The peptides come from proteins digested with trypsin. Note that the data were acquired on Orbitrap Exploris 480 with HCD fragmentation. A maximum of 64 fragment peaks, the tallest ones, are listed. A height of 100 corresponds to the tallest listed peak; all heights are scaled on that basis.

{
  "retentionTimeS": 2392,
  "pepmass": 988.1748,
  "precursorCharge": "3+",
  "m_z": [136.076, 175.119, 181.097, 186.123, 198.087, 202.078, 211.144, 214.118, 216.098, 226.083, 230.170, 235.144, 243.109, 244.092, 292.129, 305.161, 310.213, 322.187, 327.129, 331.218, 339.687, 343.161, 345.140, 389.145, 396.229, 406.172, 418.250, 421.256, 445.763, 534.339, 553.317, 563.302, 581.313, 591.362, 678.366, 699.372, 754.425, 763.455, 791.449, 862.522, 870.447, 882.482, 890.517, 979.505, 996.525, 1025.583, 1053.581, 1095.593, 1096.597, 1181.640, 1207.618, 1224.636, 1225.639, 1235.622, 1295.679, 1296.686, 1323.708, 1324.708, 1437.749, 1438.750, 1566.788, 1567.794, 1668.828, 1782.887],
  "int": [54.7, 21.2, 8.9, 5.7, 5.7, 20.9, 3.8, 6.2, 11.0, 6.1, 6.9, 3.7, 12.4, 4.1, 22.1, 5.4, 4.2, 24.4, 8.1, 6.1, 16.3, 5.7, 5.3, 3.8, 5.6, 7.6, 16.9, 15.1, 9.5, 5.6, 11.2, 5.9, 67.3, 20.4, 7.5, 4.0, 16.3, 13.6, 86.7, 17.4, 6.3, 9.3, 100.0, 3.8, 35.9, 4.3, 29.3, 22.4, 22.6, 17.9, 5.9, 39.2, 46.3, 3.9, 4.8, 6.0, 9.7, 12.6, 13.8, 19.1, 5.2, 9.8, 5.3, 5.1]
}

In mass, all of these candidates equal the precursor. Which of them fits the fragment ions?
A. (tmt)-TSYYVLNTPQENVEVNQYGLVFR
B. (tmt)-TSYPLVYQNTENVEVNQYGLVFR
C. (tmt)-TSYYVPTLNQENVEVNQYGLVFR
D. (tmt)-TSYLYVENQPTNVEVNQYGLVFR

B = (tmt)-TSYPLVYQNTENVEVNQYGLVFR. Matched b and y fragment ions: 16 for A, 22 for B, 16 for C and 15 for D.

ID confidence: 0.99
Peak annotations: b6 = 890.517 | b5 = 791.449 | b3 = 581.313 | Imm-Y = 136.076 | y10 iso1 = 1225.639 | y10 = 1224.636 | y8 = 996.525 | b7 = 1053.581 | y2 = 322.187 | y9 iso1 = 1096.597 | y9 = 1095.593 | internal-YQ = 292.129 | y1 = 175.119 | y5 = 591.362 | y12 iso1 = 1438.750 | b8 = 1181.640 | a6 = 862.522 | b2 = 418.250 | y6 = 754.425 | y3 = 421.256 | y12 = 1437.749 | a5 = 763.455 | y11 iso1 = 1324.708 | internal-QN = 243.109 | a3 = 553.317 | internal-NT = 216.098 | y13 iso1 = 1567.794 | y11 = 1323.708 | y7 = 882.482 | internal-NTE-H2O = 327.129 | internal-YQN = 406.172 | b4 = 678.366 | whole tag = 230.170 | internal-NV = 214.118 | internal-EN-H2O = 226.083 | b1 = 331.218 | b9 iso1 = 1296.686 | b3-H2O = 563.302 | y10-NH3 = 1207.618 | internal-ENV = 343.161 | internal-NT-H2O = 198.087 | internal-NV-CO = 186.123 | y4 = 534.339 | y2-NH3 = 305.161 | internal-NTE = 345.140 | y13 = 1566.788 | b9 = 1295.679 | a7 = 1025.583 | internal-PLV = 310.213 | internal-EN = 244.092 | internal-PL = 211.144 | y8-NH3 = 979.505